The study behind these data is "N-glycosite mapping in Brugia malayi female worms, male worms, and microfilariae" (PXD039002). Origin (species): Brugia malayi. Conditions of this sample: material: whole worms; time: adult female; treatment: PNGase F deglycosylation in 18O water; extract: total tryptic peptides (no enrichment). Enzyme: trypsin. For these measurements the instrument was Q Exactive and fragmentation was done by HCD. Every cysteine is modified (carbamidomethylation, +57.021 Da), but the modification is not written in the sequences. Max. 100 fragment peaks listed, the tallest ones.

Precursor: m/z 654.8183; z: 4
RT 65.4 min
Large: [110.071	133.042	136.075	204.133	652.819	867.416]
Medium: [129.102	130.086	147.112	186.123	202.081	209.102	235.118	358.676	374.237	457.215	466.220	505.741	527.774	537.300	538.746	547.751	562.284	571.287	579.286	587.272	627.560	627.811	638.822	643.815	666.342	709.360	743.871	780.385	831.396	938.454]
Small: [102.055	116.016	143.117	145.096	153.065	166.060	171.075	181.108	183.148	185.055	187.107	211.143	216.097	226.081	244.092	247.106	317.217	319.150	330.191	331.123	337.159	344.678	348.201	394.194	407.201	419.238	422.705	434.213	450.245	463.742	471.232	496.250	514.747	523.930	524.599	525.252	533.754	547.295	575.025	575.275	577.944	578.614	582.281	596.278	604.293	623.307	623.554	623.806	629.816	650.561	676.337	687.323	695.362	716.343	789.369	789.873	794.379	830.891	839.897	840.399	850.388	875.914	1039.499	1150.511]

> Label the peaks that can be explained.
immonium H (110.07), y8 (867.42), y2 (204.13), immonium Y (136.08), b12++ (652.82), immonium C(cam) (133.04), b12-H2O++ (643.82), b13++ (709.36), y1-H2O (129.10), b11-H2O++ (562.28), y4 (374.24), b11++ (571.29), int PH (235.12), y9 (938.45), y5 (537.30), y1 (147.11), y6 (666.34), y7 (780.39), int HA (209.10), y2-H2O (186.12), y1-NH3 (130.09), b15-H2O++ isotope (831.40), b10++ (527.77), int SN (202.08), y3 (317.22), a2 (183.15), b15-H2O++ (830.89), int SNE (331.12), b3 (348.20), y10 (1039.50), y8++ (434.21), b15++ isotope (840.40), int PHAQLE (676.34), b14++ isotope (789.87), b2 (211.14), int HA-CO (181.11), y8-NH3 (850.39), prec-NH3++++ (650.56), int AGS (216.10), b14++ (789.37), int NE (244.09), b4 (419.24), b8++ (463.74), int HAQL (450.25), int NE-H2O (226.08), b15++ (839.90), b3-H2O (330.19), b21++ (1150.51), immonium E (102.06), int HAQ (337.16), b5 (547.30), y2-NH3 (187.11)

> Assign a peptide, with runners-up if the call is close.
IPHAQLEHAGSYICTASNEYGIGK
Reliability: secure, 99%
Lower-ranked matches: nothing close

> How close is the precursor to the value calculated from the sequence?
That is an error of +0.1 ppm, since the calculated m/z is 654.8182.

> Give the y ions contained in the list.
y1, y2, y3, y4, y5, y6, y7, y8, y9 and y10.